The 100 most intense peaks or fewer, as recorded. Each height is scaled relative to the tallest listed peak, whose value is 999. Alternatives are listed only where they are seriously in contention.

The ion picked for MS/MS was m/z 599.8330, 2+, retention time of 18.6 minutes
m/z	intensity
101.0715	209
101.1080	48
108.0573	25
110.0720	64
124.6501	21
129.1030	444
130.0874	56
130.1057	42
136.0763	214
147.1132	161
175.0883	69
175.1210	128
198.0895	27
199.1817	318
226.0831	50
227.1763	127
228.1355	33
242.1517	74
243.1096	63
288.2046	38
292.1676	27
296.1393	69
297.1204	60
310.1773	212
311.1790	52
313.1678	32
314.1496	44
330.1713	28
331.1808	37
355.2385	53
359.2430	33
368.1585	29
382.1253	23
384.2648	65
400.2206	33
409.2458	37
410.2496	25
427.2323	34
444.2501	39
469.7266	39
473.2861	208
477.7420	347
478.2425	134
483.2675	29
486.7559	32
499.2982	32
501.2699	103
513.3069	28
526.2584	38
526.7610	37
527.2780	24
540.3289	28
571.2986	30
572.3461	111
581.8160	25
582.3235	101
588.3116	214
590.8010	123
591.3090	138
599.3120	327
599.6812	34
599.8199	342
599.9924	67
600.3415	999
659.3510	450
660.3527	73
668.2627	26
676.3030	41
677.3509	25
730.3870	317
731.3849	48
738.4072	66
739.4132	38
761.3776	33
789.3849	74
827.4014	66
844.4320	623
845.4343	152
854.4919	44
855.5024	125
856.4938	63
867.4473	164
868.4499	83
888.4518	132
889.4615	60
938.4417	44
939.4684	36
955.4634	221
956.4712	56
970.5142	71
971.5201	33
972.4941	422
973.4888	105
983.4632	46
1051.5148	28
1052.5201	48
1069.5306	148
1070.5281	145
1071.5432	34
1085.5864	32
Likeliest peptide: LLQNAADNAIR
Conf.: very high
Mods: none
Elemental formula: C50H87N17O17
Monoisotopic mass: 1197.6466 Da
Explained intensity: 42%
Backbone bonds with an ion: 10 of 10
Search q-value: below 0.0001
Source protein: L-2-hydroxyglutarate oxidase (C3Y92_00675, A0A4P6HFA4)
Residues: 107-117
Residues the ladder does not order: none
Annotation:
175.12  y1
288.20  y2
359.24  y3
473.29  y4
588.31  y5
659.35  y6
730.39  y7
844.43  y8
972.49  y9
486.76  y9^2+
1085.59  y10
227.18  b2
355.24  b3
827.40  y8-NH3
955.46  y9-NH3
477.74  y9-H2O^2+
199.18  a2
242.15  internal LQ
243.11  internal QN
314.15  internal QNA
427.23  internal LQNA
101.07  Q immonium
478.24  y9-H2O^2+ isotope
660.35  y6 isotope
731.38  y7 isotope
845.43  y8 isotope
956.47  y9-NH3 isotope
973.49  y9 isotope

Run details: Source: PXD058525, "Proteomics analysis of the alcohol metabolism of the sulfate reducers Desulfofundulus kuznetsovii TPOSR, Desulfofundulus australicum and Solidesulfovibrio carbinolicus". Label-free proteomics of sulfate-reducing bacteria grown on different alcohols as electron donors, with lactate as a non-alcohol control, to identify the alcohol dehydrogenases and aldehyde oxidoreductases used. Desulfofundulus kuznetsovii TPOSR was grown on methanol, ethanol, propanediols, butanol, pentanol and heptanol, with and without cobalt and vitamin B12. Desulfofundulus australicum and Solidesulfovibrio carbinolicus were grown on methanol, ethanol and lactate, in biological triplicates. The sample: material: cells; genotype: wild type; treatment: electron donor: methanol; dose: 20 mM; medium: sulfate basal medium with cobalt and vitamin B12; time: mid-exponential phase. The enzyme used for digestion was trypsin. The mass spectrometer used was Orbitrap Exploris 480, with HCD as the fragmentation method.